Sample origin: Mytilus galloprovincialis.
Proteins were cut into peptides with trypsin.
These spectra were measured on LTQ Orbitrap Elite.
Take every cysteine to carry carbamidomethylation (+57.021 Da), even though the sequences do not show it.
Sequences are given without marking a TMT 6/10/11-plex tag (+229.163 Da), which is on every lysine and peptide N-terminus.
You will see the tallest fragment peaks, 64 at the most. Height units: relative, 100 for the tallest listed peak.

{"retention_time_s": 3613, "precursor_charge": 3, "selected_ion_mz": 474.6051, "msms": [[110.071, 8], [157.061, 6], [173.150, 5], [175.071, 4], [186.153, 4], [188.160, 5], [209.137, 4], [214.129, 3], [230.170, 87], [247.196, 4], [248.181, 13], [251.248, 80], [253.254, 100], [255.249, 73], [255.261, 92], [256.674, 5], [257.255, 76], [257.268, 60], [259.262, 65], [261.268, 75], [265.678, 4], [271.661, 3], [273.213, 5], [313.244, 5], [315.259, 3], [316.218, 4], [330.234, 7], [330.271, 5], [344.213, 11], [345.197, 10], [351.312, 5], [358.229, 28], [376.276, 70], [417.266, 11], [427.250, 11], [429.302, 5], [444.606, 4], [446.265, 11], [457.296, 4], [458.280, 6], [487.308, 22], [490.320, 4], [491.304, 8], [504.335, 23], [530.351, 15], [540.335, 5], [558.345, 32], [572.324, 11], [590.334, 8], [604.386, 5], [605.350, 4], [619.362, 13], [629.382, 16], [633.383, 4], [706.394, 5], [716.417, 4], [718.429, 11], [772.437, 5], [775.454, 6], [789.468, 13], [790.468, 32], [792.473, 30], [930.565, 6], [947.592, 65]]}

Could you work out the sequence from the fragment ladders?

The precursor sits at m/z 474.6051 with charge 3+, so the neutral mass is 1420.793 Da.

The y series is read from the C-terminus and starts from water plus a proton (19.018):
y1 376.276: +357.258 = K(+229.16)
y2 504.335: +128.059 = Q
y3 619.362: +115.027 = D
y4 706.394: +87.032 = S
The gap from the last y ion to the whole peptide (MH+) is 715.41, which corresponds to an unresolved gap

b ladder (N-terminus first), start = proton (1.007):
b1 358.229: +357.222 = Q with the terminal +229.16
b3 558.345: +200.116 = a gap consistent with L/I + S, or T + V
b4 629.382: +71.037 = A
b5 716.417: +87.035 = S

The steps fix Q<200.116>ASSDQK, where a mass stands for residues that they leave open.

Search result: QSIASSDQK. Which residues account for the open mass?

Gap 200.116 -> SI (200.116)
Peptide mass: 1420.793 Da (calculated).

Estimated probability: 99%
Annotation:
230.170: cleaved tag
330.234: a1+
358.229: b1+
376.276: y1+
417.266: a2+
427.250: b2-H2O+
487.308: y2-NH3+
504.335: y2+
530.351: a3+
540.335: b3-H2O+
558.345: b3+
619.362: y3+
629.382: b4+
706.394: y4+
716.417: b5+